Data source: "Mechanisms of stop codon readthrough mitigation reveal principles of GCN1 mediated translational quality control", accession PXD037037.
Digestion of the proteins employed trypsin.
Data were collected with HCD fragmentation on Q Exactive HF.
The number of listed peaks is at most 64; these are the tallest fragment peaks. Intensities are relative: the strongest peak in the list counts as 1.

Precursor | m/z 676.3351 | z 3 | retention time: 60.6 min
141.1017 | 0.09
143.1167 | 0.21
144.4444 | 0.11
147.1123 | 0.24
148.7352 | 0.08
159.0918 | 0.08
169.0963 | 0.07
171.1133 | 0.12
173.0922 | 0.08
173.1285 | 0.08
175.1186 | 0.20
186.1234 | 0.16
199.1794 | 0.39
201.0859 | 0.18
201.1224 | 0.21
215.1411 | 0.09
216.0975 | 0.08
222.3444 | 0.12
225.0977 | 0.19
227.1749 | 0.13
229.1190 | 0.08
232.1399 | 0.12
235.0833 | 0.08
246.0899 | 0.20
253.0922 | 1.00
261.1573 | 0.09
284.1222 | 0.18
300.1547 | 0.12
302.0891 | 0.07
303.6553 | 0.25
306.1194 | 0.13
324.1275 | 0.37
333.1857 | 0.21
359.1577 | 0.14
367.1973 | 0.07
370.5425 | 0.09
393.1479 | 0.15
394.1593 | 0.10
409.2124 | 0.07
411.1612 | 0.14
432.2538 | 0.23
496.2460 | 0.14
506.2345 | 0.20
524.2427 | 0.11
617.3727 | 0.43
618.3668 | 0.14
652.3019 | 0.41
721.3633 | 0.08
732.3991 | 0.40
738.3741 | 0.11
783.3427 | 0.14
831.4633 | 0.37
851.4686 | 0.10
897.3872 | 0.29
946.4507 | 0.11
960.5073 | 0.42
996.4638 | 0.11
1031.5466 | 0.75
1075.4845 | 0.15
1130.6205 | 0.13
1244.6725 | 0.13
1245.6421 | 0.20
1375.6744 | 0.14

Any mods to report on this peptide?
Yes, namely carbamidomethylation on K14.

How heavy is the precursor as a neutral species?
Result 2025.983 Da; calc: (m/z − 1.00728) × 3.

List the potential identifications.
DHASIQMNVAEVDK[+57.0215]VTGR
Estimated confidence: good, 90%

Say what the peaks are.
175.1186 is y1 +R; 232.1399 is y2 +G; 333.1857 is y3 +T; 432.2538 is y4 +V; 617.3727 is y5 +K[+57.0215]; 732.3991 is y6 +D; 831.4633 is y7 +V; 960.5073 is y8 +E; 1031.5466 is y9 +A; 1130.6205 is y10 +V; 1244.6725 is y11 +N; 1375.6744 is y12 +M; 253.0922 is b2 +DH; 324.1275 is b3 +A; 411.1612 is b4 +S; 524.2427 is b5 +I; 652.3019 is b6 +Q; 783.3427 is b7 +M; 897.3872 is b8 +N; 996.4638 is b9 +V; 235.0833 is b2-H2O; 306.1194 is b3-H2O; 393.1479 is b4-H2O; 506.2345 is b5-H2O; 225.0977 is a2; 496.2460 is a5; 143.1167 is int. VA-CO; 171.1133 is int. VA; 173.0922 is int. AE-CO; 173.1285 is int. SI-CO; 201.0859 is int. AE; 201.1224 is int. SI; 229.1190 is int. EV; 246.0899 is int. MN; 300.1547 is int. VAE

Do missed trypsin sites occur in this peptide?
There are none.

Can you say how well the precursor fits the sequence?
The calculated m/z is 676.3373, so the error is -3.3 ppm.